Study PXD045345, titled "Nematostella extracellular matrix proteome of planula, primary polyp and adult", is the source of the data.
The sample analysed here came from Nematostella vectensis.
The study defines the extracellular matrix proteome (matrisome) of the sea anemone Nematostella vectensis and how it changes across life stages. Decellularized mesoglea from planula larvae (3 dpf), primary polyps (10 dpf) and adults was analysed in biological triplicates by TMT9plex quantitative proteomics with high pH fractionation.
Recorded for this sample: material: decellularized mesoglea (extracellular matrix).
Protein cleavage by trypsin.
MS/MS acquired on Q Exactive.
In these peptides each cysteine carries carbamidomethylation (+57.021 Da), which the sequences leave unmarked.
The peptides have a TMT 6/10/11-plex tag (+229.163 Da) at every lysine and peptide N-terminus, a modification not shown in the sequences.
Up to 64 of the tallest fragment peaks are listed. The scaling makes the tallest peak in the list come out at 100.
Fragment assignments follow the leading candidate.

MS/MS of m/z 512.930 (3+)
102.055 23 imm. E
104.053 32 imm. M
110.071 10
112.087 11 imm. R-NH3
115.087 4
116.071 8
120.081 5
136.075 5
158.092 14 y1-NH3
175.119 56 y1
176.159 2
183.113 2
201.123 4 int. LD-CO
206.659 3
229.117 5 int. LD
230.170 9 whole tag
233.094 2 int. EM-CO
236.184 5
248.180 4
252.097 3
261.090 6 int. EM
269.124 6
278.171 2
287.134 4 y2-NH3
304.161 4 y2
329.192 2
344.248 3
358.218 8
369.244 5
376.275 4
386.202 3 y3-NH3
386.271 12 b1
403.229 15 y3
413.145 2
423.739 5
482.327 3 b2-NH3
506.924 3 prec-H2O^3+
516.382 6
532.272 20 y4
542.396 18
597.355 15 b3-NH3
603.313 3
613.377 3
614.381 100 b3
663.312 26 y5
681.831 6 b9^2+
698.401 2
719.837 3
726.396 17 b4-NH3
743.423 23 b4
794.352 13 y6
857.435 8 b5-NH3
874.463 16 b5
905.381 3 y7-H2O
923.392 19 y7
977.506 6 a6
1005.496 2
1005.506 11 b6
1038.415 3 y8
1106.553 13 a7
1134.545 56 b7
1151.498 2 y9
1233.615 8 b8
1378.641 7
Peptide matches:
1. RLDEMMEVER [almost certain, 99%]
Formula: C60[13C]4H110N17[15N]O21S2
Monoisotopic mass: 1535.7639 Da
Explained intensity: 81%
Cleavages seen: 9 of 9
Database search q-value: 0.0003
Organism: Nematostella vectensis
Observed mass: 1535.768 Da